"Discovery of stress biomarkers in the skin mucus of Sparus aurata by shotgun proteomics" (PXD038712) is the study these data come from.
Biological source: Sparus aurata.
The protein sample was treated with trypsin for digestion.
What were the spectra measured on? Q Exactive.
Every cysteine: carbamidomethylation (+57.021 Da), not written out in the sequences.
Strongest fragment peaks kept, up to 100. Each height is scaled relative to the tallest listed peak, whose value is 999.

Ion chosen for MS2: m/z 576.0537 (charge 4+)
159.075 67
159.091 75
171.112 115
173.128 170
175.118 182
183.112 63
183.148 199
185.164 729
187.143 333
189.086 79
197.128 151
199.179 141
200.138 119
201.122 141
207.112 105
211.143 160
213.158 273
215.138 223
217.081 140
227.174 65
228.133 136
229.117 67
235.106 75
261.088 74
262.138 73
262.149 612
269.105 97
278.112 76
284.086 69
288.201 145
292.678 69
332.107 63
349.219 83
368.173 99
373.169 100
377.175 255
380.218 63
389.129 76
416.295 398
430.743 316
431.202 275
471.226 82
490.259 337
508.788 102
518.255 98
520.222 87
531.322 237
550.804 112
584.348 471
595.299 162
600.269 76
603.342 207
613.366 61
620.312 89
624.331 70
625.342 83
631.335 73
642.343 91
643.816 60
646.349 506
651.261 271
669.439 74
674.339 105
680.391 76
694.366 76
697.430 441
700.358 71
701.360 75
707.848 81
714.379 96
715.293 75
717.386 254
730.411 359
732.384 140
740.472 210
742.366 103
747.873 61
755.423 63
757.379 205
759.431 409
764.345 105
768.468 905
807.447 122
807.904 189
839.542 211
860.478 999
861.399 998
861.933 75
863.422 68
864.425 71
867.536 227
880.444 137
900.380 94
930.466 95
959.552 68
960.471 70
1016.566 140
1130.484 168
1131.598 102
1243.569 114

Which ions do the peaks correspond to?
416.295 = y3+ +LRK, 531.322 = y4+ +D, 646.349 = y5+ +D, 759.431 = y6+ +L, 380.218 = y6++, 860.478 = y7+ +T, 430.743 = y7++, 959.552 = y8+ +V, 1016.566 = y9+ +G, 508.788 = y9++, 1131.598 = y10+ +D, 674.339 = y12++ +SE, 747.873 = y13++ +F, 620.312 = y17+++, 213.158 = b2+ +VL, 694.366 = b7+, 807.447 = b8+ +L, 200.138 = y3-NH3++, 185.164 = a2+, 228.133 = internal-GGL, 332.107 = internal-SED, 368.173 = internal-VMH, 373.169 = internal-DGVT, 389.129 = internal-SEDG

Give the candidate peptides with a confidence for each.
VLVMHGGLFSEDGVTLDDLRK, secure

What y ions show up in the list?
y3, y4, y5, y6, y7, y8, y9, y10, y12, y13 and y17.

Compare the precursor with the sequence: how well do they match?
That is an error of +1.0 ppm, since the calculated m/z is 576.0531.

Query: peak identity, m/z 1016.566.
Identity of m/z 1016.566: y9+ - the last 9 residues (GVTLDDLRK), charge 1+.